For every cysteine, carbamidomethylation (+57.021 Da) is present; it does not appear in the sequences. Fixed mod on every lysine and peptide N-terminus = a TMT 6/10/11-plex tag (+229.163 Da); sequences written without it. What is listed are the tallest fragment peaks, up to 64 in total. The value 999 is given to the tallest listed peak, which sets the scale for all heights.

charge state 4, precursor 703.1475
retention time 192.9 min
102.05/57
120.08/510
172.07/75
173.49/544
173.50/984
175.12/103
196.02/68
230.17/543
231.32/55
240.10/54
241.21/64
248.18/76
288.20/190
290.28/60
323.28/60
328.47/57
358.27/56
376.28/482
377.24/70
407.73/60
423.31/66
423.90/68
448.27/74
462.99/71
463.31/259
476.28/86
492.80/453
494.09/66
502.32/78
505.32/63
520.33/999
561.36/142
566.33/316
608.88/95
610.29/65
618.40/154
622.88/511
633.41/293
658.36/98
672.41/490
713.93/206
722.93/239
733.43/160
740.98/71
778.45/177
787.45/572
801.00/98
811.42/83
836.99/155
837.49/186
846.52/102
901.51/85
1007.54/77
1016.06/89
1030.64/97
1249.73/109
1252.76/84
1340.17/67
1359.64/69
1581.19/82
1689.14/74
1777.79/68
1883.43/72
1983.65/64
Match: QKGPDFLVTEVENGGFLGSK
Confidence in the match: 99%
Alternative assignments: none in contention
Formula: C119[13C]12H208N27[15N]3O37 | Calculated monoisotopic mass: 2808.5630 Da | Explained intensity: 57% | Bonds covered: 12 of 19 | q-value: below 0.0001 | Organism: Sus scrofa | Measured neutral mass: 2808.561 Da | Order not fixed by the main ion series: Q1-D5, N13-F16
Fragment assignments: 520.33 y(3), 787.45 b(10)^2, 230.17 tag ion, 622.88 b(7)^2, 120.08 Imm-F, 672.41 b(8)^2, 376.28 y(1), 492.80 b(5)^2, 566.33 b(6)^2, 633.41 y(4), 463.31 y(2), 722.93 b(9)^2, 713.93 b(9)-H2O^2, 837.49 b(11)^2 iso1, 778.45 b(10)-H2O^2, 836.99 b(11)^2, 901.51 b(12)^2, 502.32 y(3)-H2O, 172.07 int(NG), 102.05 Imm-E
Another precursor seems to contribute: FALLDLEK (2+), giving 448.27 b(2), 505.32 y(2), 561.36 b(3), 618.40 y(3), 733.43 y(4), 846.52 y(5), 1030.64 y(7)

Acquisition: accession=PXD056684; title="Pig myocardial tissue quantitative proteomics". Species of origin: Sus scrofa domesticus. The sample: strain: Large White; material: myocardial tissue. The enzyme used for digestion was trypsin. The fragmentation method was HCD, and the measurements were made on Orbitrap Fusion.